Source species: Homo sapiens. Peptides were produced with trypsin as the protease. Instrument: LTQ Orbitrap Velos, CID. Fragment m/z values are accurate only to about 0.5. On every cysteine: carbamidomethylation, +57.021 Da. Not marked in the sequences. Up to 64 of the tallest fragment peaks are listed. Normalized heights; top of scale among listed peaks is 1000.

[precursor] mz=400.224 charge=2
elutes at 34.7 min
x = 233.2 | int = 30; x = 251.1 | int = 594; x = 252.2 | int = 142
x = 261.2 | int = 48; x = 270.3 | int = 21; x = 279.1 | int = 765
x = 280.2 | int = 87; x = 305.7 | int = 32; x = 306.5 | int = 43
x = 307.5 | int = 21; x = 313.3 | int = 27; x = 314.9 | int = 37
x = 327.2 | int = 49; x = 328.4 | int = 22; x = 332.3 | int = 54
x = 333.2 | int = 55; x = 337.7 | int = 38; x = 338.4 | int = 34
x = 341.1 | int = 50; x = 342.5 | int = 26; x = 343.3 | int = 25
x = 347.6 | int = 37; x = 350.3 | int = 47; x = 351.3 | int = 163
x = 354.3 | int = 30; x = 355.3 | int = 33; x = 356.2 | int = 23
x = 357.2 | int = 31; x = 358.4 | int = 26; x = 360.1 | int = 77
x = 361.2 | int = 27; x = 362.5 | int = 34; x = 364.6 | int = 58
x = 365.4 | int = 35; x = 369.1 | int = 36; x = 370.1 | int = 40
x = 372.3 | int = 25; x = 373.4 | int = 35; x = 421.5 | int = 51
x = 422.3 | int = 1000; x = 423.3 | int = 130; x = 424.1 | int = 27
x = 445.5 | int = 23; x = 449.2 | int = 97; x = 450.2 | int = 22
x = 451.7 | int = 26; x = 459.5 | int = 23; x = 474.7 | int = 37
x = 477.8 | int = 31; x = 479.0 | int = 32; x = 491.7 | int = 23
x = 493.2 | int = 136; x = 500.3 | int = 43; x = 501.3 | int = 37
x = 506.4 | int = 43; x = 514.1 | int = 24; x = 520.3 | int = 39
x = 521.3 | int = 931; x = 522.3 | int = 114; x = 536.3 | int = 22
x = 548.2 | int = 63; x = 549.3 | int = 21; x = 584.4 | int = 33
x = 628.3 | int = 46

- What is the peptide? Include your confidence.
  DYVAVAR(+6) - secure

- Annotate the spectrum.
  252.2 y2, 351.3 y3, 422.3 y4, 521.3 y5, 279.1 b2, 449.2 b4, 548.2 b5, 333.2 y3-H2O, 251.1 a2, 423.3 y4+i, 450.2 b4+i, 522.3 y5+i, 549.3 b5+i

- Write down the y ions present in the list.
  y2, y3, y4 and y5.

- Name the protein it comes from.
  DNA-dependent protein kinase catalytic subunit (PRKDC, P78527), residues 4076 to 4082.